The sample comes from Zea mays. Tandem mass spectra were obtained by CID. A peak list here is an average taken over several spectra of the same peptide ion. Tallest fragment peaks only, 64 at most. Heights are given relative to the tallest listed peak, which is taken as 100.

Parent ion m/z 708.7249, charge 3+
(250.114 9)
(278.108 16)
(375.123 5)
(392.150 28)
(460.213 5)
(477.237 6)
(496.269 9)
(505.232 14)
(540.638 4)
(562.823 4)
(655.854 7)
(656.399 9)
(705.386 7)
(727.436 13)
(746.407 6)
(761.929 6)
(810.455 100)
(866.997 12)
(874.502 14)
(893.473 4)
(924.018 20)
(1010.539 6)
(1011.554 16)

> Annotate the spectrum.
810.455 = y15++ | 392.150 = b3+ | 924.018 = y17++ | 278.108 = b2+ | 1011.554 = y9+ | 874.502 = y8+ | 505.232 = b4+ | 727.436 = y7+ | 866.997 = y16++ | 656.399 = y6+ | 250.114 = a2+ | 496.269 = internal-PLVAD | 705.386 = y13++ | 655.854 = y12++ | 761.929 = y14++ | 477.237 = a4+ | 375.123 = b3-NH3+ | 562.823 = y10++

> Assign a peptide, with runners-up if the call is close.
NYNIPLVADIHFAPTVALR
Estimated probability: 0.99

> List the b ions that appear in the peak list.
b2, b3 and b4.

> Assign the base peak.
m/z 810.455 is due to y15++, that is, the last 15 residues (PLVADIHFAPTVALR), charge 2+.